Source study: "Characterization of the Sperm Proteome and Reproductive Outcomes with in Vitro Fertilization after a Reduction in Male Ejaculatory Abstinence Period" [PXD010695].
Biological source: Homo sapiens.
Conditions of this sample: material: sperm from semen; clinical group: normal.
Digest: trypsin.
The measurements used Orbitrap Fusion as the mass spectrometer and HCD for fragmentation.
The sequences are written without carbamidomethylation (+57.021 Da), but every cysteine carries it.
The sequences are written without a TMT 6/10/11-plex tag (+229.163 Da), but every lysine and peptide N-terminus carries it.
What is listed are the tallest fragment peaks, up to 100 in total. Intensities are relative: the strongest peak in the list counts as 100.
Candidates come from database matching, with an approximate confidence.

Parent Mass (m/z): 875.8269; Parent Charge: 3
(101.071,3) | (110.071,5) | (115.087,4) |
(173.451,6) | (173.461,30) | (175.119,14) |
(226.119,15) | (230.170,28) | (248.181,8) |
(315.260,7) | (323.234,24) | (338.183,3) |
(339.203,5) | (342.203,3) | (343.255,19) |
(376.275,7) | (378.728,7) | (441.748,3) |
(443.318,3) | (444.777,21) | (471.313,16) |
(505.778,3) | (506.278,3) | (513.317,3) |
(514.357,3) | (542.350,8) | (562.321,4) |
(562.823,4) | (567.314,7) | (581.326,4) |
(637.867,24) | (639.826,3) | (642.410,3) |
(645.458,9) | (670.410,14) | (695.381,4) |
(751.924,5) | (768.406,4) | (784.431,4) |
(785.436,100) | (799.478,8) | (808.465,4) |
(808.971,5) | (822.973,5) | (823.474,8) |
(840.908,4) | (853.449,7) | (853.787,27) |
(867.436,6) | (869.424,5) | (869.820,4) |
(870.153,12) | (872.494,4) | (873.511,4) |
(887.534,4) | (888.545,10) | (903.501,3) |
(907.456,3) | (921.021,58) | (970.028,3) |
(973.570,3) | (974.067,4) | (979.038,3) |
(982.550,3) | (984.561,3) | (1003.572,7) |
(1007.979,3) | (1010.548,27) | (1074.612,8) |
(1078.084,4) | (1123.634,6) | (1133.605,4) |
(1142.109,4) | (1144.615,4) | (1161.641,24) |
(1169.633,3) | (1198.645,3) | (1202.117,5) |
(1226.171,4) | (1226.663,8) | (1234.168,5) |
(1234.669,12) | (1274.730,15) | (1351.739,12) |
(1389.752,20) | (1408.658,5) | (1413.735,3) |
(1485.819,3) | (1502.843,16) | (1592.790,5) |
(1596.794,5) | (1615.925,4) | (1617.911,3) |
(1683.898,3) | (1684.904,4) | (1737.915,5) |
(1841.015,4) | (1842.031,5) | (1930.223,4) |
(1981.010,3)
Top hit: LQAQDPQILDISADQDKIR
P(correct): 0.99
Formula: C108[13C]8H195N29[15N]2O37 | Theoretical neutral mass: 2624.4539 Da | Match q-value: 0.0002 | Source protein: Dynein axonemal heavy chain 6 (DNAH6, Q9C0G6) | Position in protein: 824-842 | Observed mass: 2624.459 Da | Order not shown by the fragments: Q15-D16
Matched peaks:
- immonium Q, 101.07
- y1, 175.12
- int PQ, 226.12
- cleaved tag, 230.17
- a1, 315.26
- y3++, 323.23
- int PQI, 339.20
- int ILD, 342.20
- b1, 343.26
- a2, 443.32
- y5++, 444.78
- b2, 471.31
- a3, 514.36
- b3, 542.35
- int PQILD, 567.31
- y8++, 581.33
- y9++, 637.87
- a4, 642.41
- y3, 645.46
- b4, 670.41
- y10++, 695.38
- y11++, 751.92
- b5-NH3, 768.41
- b5, 785.44
- y12++, 808.47
- y12++ iso1, 808.97
- p-H2O+++, 869.82
- p-NH3+++, 870.15
- y13++, 872.49
- y5, 888.55
- y14++, 921.02
- y15-NH3++, 970.03
- a7, 982.55
- y6, 1003.57
- b7, 1010.55
- y7, 1074.61
- y17++, 1078.08
- b8, 1123.63
- y18-NH3++, 1133.61
- y18++, 1142.11
- y8-NH3, 1144.62
- y8, 1161.64
- b17++, 1169.63
- b18++, 1226.17
- b18++ iso1, 1226.66
- y9, 1274.73
- b10, 1351.74
- y10, 1389.75
- y11-NH3, 1485.82
- y11, 1502.84
- y12, 1615.93
- b14, 1737.92
- b16, 1981.01